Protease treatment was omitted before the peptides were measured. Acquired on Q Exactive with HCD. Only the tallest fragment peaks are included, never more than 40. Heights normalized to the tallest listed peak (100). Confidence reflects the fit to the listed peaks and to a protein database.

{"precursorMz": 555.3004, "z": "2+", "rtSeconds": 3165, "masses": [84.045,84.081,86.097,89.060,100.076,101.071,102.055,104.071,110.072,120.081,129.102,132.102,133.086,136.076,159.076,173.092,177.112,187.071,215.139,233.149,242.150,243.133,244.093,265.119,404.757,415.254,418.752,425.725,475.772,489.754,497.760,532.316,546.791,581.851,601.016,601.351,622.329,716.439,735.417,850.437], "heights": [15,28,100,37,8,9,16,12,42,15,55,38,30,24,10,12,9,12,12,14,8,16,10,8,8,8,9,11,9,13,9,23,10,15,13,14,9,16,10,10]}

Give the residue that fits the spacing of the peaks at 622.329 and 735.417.
It works out to 113.088, which fits leucine or isoleucine (L/I) (residue mass 113.084).

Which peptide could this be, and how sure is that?
GEKGLHIDQL
Reliability: 0.99
Alternatives: none

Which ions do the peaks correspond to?
132.102: y1; 187.071: b2; 622.329: b6; 735.417: b7; 850.437: b8; 425.725: b8(2+); 489.754: b9(2+); 242.150: y2-H2O; 243.133: y2-NH3; 159.076: a2; 546.791: precursor-NH3(2+); 84.045: immonium E-H2O; 84.081: immonium K-NH3; 86.097: immonium L/I; 101.071: immonium Q; 102.055: immonium E; 110.072: immonium H

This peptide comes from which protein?
Cullin-9 (CUL9, Q8IWT3), residues 1884 to 1893.